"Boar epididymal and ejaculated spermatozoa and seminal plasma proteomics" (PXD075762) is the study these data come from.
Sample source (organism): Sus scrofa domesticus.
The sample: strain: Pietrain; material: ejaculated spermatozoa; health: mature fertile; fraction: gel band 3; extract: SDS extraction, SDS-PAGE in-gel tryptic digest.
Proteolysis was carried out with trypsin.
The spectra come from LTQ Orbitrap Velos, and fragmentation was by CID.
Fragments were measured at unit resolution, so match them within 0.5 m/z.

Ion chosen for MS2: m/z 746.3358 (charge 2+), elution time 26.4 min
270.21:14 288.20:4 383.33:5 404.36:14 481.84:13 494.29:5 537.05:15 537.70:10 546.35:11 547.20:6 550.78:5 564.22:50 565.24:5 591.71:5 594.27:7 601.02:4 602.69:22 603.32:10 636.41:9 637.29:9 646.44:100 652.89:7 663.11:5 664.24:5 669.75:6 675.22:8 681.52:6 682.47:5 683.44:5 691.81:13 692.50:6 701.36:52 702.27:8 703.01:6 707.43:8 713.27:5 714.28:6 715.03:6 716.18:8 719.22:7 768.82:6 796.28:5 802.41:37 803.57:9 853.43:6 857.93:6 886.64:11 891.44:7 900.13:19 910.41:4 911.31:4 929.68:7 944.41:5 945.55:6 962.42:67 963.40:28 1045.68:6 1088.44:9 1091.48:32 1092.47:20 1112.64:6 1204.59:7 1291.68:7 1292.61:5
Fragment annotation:
270.21,b3-H2O
288.20,b3
383.33,b4-H2O
404.36,y4
481.84,y8++
546.35,y9++ or y5-H2O
564.22,y5
565.24,y5 isotope
602.69,y10++
646.44,y11++
683.44,y6-H2O
701.36,y6
702.27,y6 isotope
703.01,y12++
802.41,y7
803.57,y7 isotope
910.41,b8-H2O
944.41,y8-H2O
962.42,y8
963.40,y8 isotope
1088.44,b9
1091.48,y9
1092.47,y9 isotope
1204.59,y10
1291.68,y11
1292.61,y11 isotope
Rank 1: SLSLEC(+57.02)THC(+57.02)TAGR
Match probability: 0.99
Close rivals: n/a
PTMs: carbamidomethylation on C6 and carbamidomethylation on C9 | Calculated mass: 1490.6606 Da | Precursor mass error: -2.4 ppm | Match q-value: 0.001 | Order not fixed by the main ion series: T10-R13